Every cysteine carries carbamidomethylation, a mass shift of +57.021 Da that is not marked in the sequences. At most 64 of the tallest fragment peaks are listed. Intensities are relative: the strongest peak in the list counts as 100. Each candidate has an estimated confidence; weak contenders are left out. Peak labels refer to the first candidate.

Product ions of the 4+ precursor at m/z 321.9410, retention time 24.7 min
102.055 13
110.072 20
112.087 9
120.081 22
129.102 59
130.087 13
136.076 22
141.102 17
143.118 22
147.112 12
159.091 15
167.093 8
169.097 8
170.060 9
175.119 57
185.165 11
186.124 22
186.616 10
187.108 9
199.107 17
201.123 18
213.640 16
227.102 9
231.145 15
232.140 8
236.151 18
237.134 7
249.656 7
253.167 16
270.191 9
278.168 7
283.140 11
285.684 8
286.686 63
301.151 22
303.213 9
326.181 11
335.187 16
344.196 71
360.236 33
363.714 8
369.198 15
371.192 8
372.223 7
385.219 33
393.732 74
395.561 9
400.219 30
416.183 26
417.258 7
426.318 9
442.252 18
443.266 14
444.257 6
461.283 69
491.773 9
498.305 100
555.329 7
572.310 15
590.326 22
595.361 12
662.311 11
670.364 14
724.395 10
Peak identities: none made
Putative IDs: no peptide assigned
Precursor neutral mass: 1283.735 Da

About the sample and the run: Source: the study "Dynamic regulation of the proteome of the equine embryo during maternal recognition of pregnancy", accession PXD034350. The analysed material came from Equus caballus. The sample: material: embryo (conceptus). The peptides result from digestion with trypsin. Mass spectrometer Q Exactive HF, fragmentation HCD.